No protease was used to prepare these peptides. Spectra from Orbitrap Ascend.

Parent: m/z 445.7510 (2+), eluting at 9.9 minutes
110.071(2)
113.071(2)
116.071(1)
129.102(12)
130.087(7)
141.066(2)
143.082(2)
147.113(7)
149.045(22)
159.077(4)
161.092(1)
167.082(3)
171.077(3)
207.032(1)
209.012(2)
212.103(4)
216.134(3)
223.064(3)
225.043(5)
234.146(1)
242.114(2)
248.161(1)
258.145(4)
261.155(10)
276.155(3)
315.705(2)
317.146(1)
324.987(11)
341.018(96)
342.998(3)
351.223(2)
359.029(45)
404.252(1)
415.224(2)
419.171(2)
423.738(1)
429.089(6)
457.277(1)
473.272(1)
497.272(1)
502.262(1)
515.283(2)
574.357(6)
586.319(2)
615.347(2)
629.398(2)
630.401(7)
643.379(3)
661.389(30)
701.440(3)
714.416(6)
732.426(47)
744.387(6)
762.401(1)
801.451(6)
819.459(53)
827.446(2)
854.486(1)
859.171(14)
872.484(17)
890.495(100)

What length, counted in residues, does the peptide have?
It has 9 residues.

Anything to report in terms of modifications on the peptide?
Nope.

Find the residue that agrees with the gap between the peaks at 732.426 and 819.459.
Measured gap 87.033 versus residue mass 87.032: a match to serine (S).

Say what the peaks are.
y1-H2O (129.102), y1-NH3 (130.087), b2-H2O (141.066), y1 (147.113), b2 (159.077), b3-H2O (212.103), y2-H2O (258.145), y2 (276.155), b4 (317.146), b6 (502.262), y5 (574.357), b7 (615.347), y6-H2O (643.379), y6 (661.389), y7-H2O (714.416), y7 (732.426), b8 (744.387), y8-H2O (801.451), y8 (819.459), prec (890.495)

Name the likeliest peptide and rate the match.
ASASKGLEK
Confidence in the match: 0.99
Other candidates: n/a

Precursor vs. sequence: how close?
The calculated m/z equals 445.7507; accordingly, the error equals +0.6 ppm.

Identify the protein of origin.
Signal peptide peptidase (HM13, Q8TCT9), residues 366 to 374.

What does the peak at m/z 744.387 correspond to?
m/z 744.387 is b8: the first 8 residues (ASASKGLE), charge 1+.

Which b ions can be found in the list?
b2, b4, b6, b7 and b8.